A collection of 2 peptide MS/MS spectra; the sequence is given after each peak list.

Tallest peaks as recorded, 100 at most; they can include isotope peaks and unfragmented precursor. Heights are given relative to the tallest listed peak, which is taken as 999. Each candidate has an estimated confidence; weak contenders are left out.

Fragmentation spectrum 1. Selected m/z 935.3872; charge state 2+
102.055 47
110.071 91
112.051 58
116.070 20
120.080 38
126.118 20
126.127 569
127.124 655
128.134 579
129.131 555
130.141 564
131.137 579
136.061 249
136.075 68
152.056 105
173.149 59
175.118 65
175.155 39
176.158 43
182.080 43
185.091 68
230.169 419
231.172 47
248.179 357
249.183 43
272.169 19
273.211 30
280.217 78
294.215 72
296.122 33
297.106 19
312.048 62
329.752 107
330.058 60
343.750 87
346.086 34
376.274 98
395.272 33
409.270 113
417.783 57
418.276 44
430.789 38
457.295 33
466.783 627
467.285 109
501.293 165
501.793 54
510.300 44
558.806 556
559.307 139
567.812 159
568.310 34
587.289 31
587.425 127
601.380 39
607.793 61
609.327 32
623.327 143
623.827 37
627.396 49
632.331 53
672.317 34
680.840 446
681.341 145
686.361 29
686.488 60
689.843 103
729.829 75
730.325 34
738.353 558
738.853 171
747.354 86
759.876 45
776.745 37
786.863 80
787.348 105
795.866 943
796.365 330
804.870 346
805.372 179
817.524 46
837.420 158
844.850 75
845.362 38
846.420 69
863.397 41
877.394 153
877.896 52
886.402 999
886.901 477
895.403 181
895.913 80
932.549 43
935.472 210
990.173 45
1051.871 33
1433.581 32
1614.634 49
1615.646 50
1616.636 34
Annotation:
886.40  precursor-H3PO4^2+
795.87  b10-H3PO4^2+
127.12  reporter
128.13  reporter
131.14  reporter
126.13  reporter
130.14  reporter
738.35  b9-H3PO4^2+
558.81  b6-H3PO4^2+
129.13  reporter
886.90  precursor-H3PO4^2+ 13C
680.84  b8-H3PO4^2+
230.17  cleaved tag
796.37  b10-H3PO4^2+ 13C
738.85  b9-H3PO4^2+ 13C
501.29  b5-H3PO4^2+
681.34  b8-H3PO4^2+ 13C
623.33  b7-H3PO4^2+
559.31  b6-H3PO4^2+ 13C
587.43  b1
787.35  b9^2+
729.83  b8^2+
844.85  b10^2+
136.08  Y immonium
607.79  b6^2+
686.49  b2
501.79  b5-H3PO4^2+ 13C
231.17  cleaved tag 13C
102.06  E immonium
817.52  b3
182.08  y1
932.55  b4
845.36  b10^2+ 13C
623.83  b7-H3PO4^2+ 13C
672.32  b7^2+
346.09  internal-DDD
730.33  b8^2+ 13C
126.12  reporter
297.11  y2
Suggested sequence: (+229.16)-K(+229.16)VMDS(+79.97)DEDDDY
How sure: very strong, 99%
PTMs: a TMT 6/10/11-plex tag on the N-terminus, a TMT 6/10/11-plex tag on K1 and phosphorylation on S5
Explained intensity: 65%
Observed mass: 1868.760 Da

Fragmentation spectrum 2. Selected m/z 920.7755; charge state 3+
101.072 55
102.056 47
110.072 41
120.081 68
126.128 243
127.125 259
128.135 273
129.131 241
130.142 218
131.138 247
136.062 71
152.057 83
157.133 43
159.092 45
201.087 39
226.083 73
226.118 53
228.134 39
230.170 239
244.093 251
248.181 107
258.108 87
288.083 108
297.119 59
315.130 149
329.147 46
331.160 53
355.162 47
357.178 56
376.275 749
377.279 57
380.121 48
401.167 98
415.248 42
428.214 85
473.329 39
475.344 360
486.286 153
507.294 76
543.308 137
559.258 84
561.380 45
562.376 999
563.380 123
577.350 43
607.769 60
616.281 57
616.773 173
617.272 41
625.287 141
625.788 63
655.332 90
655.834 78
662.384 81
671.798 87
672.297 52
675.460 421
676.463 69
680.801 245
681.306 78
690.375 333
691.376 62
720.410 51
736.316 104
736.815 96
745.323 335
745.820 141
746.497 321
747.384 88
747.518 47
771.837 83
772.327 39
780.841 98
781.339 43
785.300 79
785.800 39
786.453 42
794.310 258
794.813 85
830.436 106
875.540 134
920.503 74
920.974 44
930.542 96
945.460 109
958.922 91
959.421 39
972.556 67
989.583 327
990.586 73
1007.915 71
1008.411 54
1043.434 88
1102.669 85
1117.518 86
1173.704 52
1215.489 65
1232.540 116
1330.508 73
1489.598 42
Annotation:
562.38  y3
376.28  y1
675.46  y4
475.34  y2
690.38  b6
989.58  y7
746.50  y5
128.14  reporter
127.13  reporter
244.09  internal-DQ
131.14  reporter
126.13  reporter
129.13  reporter
230.17  cleaved tag
130.14  reporter
486.29  b4
315.13  internal-NEA
543.31  b5
875.54  y6
563.38  y3 13C
1232.54  b12-H3PO4
945.46  b9-H3PO4
288.08  internal-DGD
830.44  b8-H3PO4
1043.43  b9
258.11  internal-QE
1117.52  b11-H3PO4
1102.67  y8
428.21  internal-EAIN
662.38  a6
1330.51  b12
990.59  y7 13C
676.46  y4 13C
120.08  F immonium
972.56  y7-NH3
1215.49  b11
691.38  b6 13C
297.12  internal-NEA-H2O
377.28  y1 13C
357.18  internal-INE
101.07  Q immonium
1173.70  y9
102.06  E immonium
329.15  internal-QEA
415.25  b3
201.09  internal-EA
228.13  internal-IN
Suggested sequence: (+229.16)-AGGAGFGT(+79.97)DGDDQEAINEAISVK(+229.16)
How sure: very strong, 99%
PTMs: a TMT 6/10/11-plex tag on the N-terminus, phosphorylation on T8 and a TMT 6/10/11-plex tag on K23
Explained intensity: 65%
Observed mass: 2759.305 Da

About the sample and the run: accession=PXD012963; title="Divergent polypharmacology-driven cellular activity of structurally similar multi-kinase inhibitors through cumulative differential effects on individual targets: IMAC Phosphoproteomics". The biological source of the sample is Homo sapiens. H1155 cells treated 3 h with 1 µM drug or DMSO; TMT 6-plex labelling, basic pH reversed-phase fractionation into 12 fractions, IMAC phosphopeptide enrichment; nano C18 LC, 120 min gradient, Q Exactive Plus data-dependent MS/MS. Experimental condition: strain: NCI-H1155; material: cells; health: lung cancer cell line; dose: 1 µM; time: 3 h; extract: IMAC phosphopeptide enrichment; tmt channels: DMSO vehicle, foretinib, cabozantinib (duplicates each).